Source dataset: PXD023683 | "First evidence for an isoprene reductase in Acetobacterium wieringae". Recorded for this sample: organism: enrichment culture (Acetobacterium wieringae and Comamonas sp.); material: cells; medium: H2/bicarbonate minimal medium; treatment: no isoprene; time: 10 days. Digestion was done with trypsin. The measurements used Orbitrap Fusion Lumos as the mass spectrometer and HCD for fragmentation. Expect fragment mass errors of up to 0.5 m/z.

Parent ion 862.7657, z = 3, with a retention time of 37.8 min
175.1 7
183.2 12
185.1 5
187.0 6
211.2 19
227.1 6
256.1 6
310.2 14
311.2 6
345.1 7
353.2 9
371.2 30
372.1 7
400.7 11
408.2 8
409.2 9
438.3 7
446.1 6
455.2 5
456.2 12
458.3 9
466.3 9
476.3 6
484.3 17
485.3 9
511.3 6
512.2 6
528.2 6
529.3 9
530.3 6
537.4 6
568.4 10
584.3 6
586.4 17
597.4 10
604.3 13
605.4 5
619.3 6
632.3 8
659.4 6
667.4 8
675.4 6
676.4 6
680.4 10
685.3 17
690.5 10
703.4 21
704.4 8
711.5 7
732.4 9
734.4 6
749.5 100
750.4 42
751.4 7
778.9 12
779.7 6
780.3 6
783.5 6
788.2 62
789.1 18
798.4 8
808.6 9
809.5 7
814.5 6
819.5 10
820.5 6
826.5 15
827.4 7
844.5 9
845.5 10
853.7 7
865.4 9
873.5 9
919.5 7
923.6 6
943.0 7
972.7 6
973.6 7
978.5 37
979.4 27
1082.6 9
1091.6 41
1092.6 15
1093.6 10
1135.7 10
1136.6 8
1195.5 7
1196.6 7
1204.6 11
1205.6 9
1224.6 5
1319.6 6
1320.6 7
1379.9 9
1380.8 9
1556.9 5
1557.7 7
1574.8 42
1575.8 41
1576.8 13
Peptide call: TTMAAAGVPIVPGTDIINDPNEAYR, fairly high, 90%
Formula: C112H180N30O38S | Precursor mass error: -1.7 ppm | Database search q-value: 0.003 | Observed mass: 2585.275 Da | Residues whose order the peaks leave open: T1-A5, A6-G7, I10-V11, P12-T14, N18-D19, P20-E22, A23-R25
Annotated peaks: 185.1: b2-H2O | 400.7: b9²⁺ | 409.2: y3 | 458.3: b5-H2O | 476.3: b5 | 529.3: b6-H2O | 586.4: b7-H2O | 604.3: b7 | 605.4: b7 iso1 | 675.4: a8 | 685.3: b8-H2O | 703.4: b8 | 704.4: b8 iso1 | 732.4: y6-NH3 | 749.5: y6 | 750.4: y6 iso1 | 778.9: y14-H2O²⁺ | 788.2: y14²⁺ | 919.5: b19²⁺ | 978.5: y8 | 979.4: y8 iso1 | 1082.6: y21-H2O²⁺ | 1091.6: y9 | 1092.6: y9 iso1 | 1204.6: y10 | 1205.6: y10 iso1 | 1319.6: y11 | 1574.8: y14 | 1575.8: y14 iso1